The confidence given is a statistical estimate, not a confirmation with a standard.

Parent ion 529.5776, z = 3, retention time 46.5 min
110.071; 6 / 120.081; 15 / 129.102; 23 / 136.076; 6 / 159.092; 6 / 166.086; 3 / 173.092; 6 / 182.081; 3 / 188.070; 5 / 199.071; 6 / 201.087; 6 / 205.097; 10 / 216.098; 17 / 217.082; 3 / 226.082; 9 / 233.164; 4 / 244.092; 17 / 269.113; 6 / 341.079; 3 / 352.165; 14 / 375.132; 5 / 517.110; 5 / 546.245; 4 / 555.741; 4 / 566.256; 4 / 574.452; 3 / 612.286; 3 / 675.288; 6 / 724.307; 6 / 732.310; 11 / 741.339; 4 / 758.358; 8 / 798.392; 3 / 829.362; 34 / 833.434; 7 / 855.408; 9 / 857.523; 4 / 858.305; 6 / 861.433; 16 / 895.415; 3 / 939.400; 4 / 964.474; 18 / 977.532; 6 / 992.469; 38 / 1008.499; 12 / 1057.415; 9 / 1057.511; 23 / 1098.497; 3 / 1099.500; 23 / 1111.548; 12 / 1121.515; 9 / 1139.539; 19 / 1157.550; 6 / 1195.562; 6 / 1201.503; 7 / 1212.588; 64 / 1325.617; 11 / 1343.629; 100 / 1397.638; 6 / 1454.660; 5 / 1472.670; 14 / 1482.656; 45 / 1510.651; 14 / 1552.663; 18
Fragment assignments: 205.097 [y1 +W], 352.165 [y2 +F], 546.245 [y4 +GH], 675.288 [y5 +E], 732.310 [y6 +G], 829.362 [y7 +P], 1099.500 [y9 +RN], 1212.588 [y10 +I], 1343.629 [y11 +M], 1472.670 [y12 +E], 244.092 [b2 +NE], 375.132 [b3 +M], 758.358 [b6 +IRN], 855.408 [b7 +P], 1098.497 [b10 +GEG], 1195.562 [y10-NH3], 1325.617 [y11-H2O], 1454.660 [y12-H2O], 226.082 [b2-H2O], 741.339 [b6-NH3], 895.415 [b8-NH3], 216.098 [a2], 110.071 [imm. H], 120.081 [imm. F], 159.092 [imm. W]
Best match: NEMIRNPGEGHFW (prob. 99%)
Precursor error: +0.9 ppm; Share of listed intensity explained: 51%; Bond coverage: 11 of 12; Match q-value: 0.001; Protein: DNA annealing helicase and endonuclease ZRANB3 (ZRANB3, Q5FWF4); Protein positions: 1005-1017; Species: Homo sapiens

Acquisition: Origin (species): Homo sapiens. The sample: strain: C8166; material: T cell line cells; treatment: uninfected; extract: HLA class I-bound peptides (W6/32 immunoprecipitation). These are peptides measured without any protease digest. Data were collected on Orbitrap Fusion Lumos.